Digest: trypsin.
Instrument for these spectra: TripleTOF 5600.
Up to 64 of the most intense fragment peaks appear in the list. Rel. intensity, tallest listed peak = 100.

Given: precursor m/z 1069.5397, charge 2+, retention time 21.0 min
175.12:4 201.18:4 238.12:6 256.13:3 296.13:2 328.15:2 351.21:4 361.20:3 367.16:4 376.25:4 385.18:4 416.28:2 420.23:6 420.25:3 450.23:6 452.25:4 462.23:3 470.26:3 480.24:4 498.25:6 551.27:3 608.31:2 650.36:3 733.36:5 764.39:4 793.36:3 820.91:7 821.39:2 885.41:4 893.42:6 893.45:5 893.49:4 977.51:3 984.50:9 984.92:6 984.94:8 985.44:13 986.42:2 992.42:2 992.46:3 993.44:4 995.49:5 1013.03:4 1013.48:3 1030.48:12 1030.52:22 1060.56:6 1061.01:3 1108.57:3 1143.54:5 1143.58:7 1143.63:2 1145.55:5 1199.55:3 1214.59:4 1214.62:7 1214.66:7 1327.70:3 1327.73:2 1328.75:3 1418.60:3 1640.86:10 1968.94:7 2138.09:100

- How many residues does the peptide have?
  Length: 20 residues.

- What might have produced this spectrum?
    IGPTEPSELAIHENAYGLAR - 0.99

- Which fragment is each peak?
  * 175.12 = y1
* 238.12 = internal GPT-H2O
* 256.13 = internal GPT
* 328.15 = internal PTE
* 351.21 = b4-H2O
* 385.18 = internal GPTE
* 416.28 = y4
* 470.26 = a5
* 480.24 = b5-H2O
* 498.25 = b5
* 650.36 = y6
* 764.39 = y7
* 793.36 = b8-H2O
* 820.91 = y15++
* 885.41 = y16++
* 893.45 = y8
* 977.51 = b10-H2O
* 984.50 = y18++
* 995.49 = b10
* 1013.03 = y19++
* 1013.48 = y9-NH3
* 1030.52 = y9
* 1060.56 = parent-H2O++
* 1061.01 = parent-NH3++
* 1108.57 = b11
* 1143.58 = y10
* 1214.62 = y11
* 1327.73 = y12
* 1640.86 = y15
* 2138.09 = parent